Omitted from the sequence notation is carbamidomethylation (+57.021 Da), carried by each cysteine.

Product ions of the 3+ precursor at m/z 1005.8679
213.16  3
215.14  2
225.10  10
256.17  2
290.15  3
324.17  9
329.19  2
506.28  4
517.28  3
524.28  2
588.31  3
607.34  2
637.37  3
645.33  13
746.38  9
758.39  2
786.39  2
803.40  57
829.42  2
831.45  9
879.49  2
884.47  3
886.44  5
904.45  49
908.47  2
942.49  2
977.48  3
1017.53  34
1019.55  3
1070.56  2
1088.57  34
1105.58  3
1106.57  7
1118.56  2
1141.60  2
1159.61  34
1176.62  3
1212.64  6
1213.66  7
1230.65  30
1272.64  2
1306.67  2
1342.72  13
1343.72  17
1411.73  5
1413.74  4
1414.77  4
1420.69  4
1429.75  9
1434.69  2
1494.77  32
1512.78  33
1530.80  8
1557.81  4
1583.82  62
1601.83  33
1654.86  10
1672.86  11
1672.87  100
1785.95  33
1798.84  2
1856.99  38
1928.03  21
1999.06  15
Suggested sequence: SHVTVLGHPLTAESTAAIAAAITGTGANIDR, secure, 99%
PTMs: none; Calculated mass: 3014.5785 Da; Mass error: +1.1 ppm; Share of listed intensity explained: 89%; Backbone bonds with an ion: 22 of 30; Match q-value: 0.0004; Protein match: phosphoserine phosphatase (serB, A0ABY3Z921); Protein positions: 114-144; Organism: Streptomyces rimosus; Order taken from the database: S1-H2, T4-V5, G7-H8, P9-A12, N28-I29, D30-R31
Fragment ions: 213.16 = int(VL); 215.14 = int(LT); 225.10 = b2; 256.17 = int(AAI); 290.15 = y2; 324.17 = b3; 506.28 = b5-H2O; 517.28 = y4; 524.28 = b5; 588.31 = y5; 607.34 = b12^2; 637.37 = b6; 645.33 = y6; 746.38 = y7; 803.40 = y8; 831.45 = b8; 884.47 = b18-H2O^2; 886.44 = y9-H2O; 904.45 = y9; 1017.53 = y10; 1070.56 = y11-H2O; 1088.57 = y11; 1141.60 = y12-H2O; 1159.61 = y12; 1212.64 = y13-H2O; 1213.66 = b12; 1230.65 = y13; 1342.72 = b13; 1343.72 = y14; 1411.73 = b14-H2O; 1414.77 = y15; 1429.75 = b14; 1512.78 = b15-H2O; 1530.80 = b15; 1583.82 = b16-H2O; 1601.83 = b16; 1654.86 = b17-H2O; 1672.87 = b17; 1785.95 = b18; 1856.99 = b19; 1928.03 = b20; 1999.06 = b21

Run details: Taxon: Streptomyces rimosus subsp. rimosus. Recorded for this sample: material: cells. For digestion, trypsin was used. The instrument used was Q Exactive HF. The software merged each recognised isotope cluster into one peak at charge 1.